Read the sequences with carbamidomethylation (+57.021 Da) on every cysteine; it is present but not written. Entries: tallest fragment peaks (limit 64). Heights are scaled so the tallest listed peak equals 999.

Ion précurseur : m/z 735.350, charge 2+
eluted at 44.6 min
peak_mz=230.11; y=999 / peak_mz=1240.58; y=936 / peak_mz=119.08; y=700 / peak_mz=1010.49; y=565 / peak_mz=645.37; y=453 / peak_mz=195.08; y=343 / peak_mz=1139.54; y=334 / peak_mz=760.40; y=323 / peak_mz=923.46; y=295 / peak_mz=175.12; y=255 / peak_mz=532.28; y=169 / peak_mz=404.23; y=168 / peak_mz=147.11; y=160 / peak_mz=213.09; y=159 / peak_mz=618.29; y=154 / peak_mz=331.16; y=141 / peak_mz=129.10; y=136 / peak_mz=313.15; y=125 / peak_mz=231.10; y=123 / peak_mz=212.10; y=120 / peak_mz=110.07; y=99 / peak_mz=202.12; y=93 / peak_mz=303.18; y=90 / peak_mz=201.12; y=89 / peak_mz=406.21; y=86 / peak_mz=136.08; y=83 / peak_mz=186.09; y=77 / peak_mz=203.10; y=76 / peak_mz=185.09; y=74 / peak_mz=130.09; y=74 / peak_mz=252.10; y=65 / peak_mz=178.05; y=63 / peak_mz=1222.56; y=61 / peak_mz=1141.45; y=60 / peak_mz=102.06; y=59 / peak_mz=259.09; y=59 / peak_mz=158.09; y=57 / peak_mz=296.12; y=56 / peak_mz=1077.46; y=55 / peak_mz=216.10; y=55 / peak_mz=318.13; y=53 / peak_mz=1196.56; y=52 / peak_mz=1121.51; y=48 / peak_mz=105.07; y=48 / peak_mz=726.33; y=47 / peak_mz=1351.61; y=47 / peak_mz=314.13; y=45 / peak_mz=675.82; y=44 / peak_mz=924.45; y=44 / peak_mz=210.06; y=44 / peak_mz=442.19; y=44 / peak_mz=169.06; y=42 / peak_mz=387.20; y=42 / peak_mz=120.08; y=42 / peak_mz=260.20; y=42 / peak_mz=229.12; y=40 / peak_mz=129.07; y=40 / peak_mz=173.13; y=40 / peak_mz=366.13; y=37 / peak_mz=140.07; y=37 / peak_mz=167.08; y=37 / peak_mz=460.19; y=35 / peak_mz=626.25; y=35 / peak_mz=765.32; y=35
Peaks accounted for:
175.12: y1+ +R
303.18: y2+ +Q
404.23: y3+ +T
532.28: y4+ +Q
645.37: y5+ +L
760.40: y6+ +D
923.46: y7+ +Y
1010.49: y8+ +S
1139.54: y9+ +E
1240.58: y10+ +T
230.11: b2+ +TQ
331.16: b3+ +T
158.09: y1-NH3+
387.20: y3-NH3+
1222.56: y10-H2O+
1351.61: y11-NH3+
675.82: y11-H2O++
212.10: b2-H2O+
213.09: b2-NH3+
313.15: b3-H2O+
314.13: b3-NH3+
442.19: b4-H2O+
202.12: a2+
201.12: DL-CO internal
203.10: TE-CO internal
229.12: DL internal
231.10: TE internal
318.13: TES internal
366.13: SYD internal
102.06: imm E
136.08: imm Y
Best hit: TQTESYDLQTQR
Conf.: 99%
Modified residues: none | Formula: C60H96N18O25 | Calculated mass: 1468.6794 Da | Cleavages seen: 10 of 11 | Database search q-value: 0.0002 | Protein: VWFA domain-containing protein (CELE_T19D12.4, O76836) | Residues: 2-13 | Species: Caenorhabditis elegans | Residues the ladder does not order: T1-Q2

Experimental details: Species listed for the study: Caenorhabditis elegans and Homo sapiens. Peptides were produced with trypsin as the protease. For these measurements the instrument was Q Exactive HF and fragmentation was done by HCD.